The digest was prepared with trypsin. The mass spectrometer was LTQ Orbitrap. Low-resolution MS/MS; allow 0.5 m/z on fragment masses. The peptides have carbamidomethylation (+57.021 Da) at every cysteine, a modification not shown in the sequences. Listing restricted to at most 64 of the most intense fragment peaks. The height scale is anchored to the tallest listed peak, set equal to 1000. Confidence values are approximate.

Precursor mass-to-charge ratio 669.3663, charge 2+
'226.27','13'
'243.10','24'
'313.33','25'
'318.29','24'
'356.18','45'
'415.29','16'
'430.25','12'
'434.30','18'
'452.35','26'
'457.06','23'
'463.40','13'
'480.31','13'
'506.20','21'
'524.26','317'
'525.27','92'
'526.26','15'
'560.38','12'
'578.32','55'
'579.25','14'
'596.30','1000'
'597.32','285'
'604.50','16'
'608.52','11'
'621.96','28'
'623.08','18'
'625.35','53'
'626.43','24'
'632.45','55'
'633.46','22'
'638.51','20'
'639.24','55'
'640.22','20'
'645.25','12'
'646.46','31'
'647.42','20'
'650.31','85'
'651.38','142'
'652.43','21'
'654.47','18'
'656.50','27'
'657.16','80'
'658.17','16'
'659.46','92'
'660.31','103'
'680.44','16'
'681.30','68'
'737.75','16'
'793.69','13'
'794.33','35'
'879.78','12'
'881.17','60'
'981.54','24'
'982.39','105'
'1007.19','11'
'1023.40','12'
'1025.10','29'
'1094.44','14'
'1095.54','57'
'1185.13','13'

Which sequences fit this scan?
NQLTSLPSAICK[+6.0201], 0.99

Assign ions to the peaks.
243.10: b2+ | 356.18: b3+ | 457.06: b4+ | 639.24: b6-H2O+ | 657.16: b6+ | 658.17: b6+ isotope | 660.31: parent-H2O++ | 681.30: y6+ | 794.33: y7+ | 982.39: y9+ | 1095.54: y10+

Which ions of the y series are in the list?
y6, y7, y9 and y10.